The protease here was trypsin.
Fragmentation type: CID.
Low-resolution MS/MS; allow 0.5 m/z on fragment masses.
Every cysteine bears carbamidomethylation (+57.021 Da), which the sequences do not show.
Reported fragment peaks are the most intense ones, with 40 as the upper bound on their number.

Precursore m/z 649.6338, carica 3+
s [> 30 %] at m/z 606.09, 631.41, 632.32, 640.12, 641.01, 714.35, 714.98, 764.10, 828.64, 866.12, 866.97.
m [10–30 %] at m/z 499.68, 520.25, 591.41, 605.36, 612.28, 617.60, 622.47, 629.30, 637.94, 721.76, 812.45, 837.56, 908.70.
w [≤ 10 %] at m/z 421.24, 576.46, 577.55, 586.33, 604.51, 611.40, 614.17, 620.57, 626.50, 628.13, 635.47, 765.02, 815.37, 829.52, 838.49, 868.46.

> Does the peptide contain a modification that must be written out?
No, none to report.

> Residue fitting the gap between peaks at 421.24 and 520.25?
Taking the difference yields 99.01, in agreement with valine (V), residue mass 99.07.

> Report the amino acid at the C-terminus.
It is arginine (R).

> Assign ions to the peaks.
b3 = 421.24 | y9²⁺ = 499.68 | b4 = 520.25 | y11²⁺ = 605.36 | y12²⁺ = 641.01 | y13²⁺ = 714.35 | y14²⁺ = 764.10 | y7 = 812.45 | y15²⁺ = 828.64 | y16²⁺ = 908.70

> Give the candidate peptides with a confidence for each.
1. MCEVFAPDGKPHSTNTR 99%

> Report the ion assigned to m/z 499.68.
Ion y9²⁺ is the peak at m/z 499.68: the last 9 residues (GKPHSTNTR), charge 2+.

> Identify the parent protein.
Glutamine synthetase, chloroplastic (GLN2, Q42689), residues 117 to 133 (not unique: other genes encoding it, 2).

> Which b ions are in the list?
b3 and b4.

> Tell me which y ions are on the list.
y7, y9, y11, y12, y13, y14, y15 and y16.